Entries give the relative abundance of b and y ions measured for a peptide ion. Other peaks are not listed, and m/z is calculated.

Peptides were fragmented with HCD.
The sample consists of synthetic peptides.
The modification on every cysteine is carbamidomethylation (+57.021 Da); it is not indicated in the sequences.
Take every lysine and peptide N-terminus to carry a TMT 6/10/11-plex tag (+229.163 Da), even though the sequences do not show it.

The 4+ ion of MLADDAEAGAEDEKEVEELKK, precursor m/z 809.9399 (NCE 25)
376.276 33 y1
423.812 33 y3^2
607.043 100 y9^3
754.765 33 y14^3
775.386 33 b5
821.458 100 y16^3
859.800 67 y17^3
954.495 33 b20^3
959.516 33 y20^3

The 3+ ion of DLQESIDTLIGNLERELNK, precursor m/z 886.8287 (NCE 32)
345.197 62 b1
376.276 29 y1
444.777 32 y5^2
458.281 30 b2
490.319 21 y2
509.298 3 y6^2
565.840 7 y7^2
586.340 33 b3
603.403 18 y3
622.862 4 y8^2
651.372 11 y9^2
707.914 8 y10^2
715.382 34 b4
732.445 16 y4
764.456 5 y11^2
802.414 26 b5
814.980 100 y12^2
872.494 34 y13^2
915.498 14 b6
929.036 12 y14^2
964.020 10 b15^2
972.552 32 y15^2
1017.589 4 y6
1028.542 12 b16^2
1030.525 64 b7
1037.073 19 y16^2
1085.084 4 b17^2
1101.102 21 y17^2
1131.573 21 b8
1142.105 11 b18^2
1157.644 34 y18^2
1244.657 26 b9
1301.737 18 y9
1357.741 10 b10
1414.822 11 y10
1528.806 4 b12
1628.953 4 y12
1743.980 3 y13
1770.932 4 b14

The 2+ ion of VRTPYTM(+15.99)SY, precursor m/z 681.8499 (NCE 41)
182.081 100 y1
269.113 63 y2
329.239 35 b1
342.224 4 b4^2
416.149 2 y3
423.755 26 b5^2
474.279 48 b6^2
485.340 28 b2
547.797 2 b7^2
586.387 7 b3
591.313 2 b8^2
683.440 4 b4
846.503 22 b5
947.551 22 b6

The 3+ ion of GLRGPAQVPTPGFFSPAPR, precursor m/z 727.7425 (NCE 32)
175.119 6 y1
272.172 6 y2
278.692 5 b3^2
307.203 4 b4^2
355.729 2 b5^2
391.248 7 b6^2
400.276 1 b2
440.262 16 y4
455.277 74 b7^2
488.256 62 y9^2
504.811 100 b8^2
527.294 13 y5
538.780 5 y10^2
553.338 23 b9^2
556.377 2 b3
587.306 13 y11^2
603.861 68 b10^2
636.840 2 y12^2
674.362 14 y6
680.899 12 b12^2
754.433 14 b13^2
781.488 2 b6
821.430 6 y7
827.967 8 b14^2
871.483 14 b15^2
878.452 11 y8
909.547 11 b7
948.018 1 y18^2
955.528 12 b17^2
975.505 52 y9
1008.615 21 b8
1076.552 9 y10
1173.605 50 y11
1206.716 7 b10
1272.674 2 y12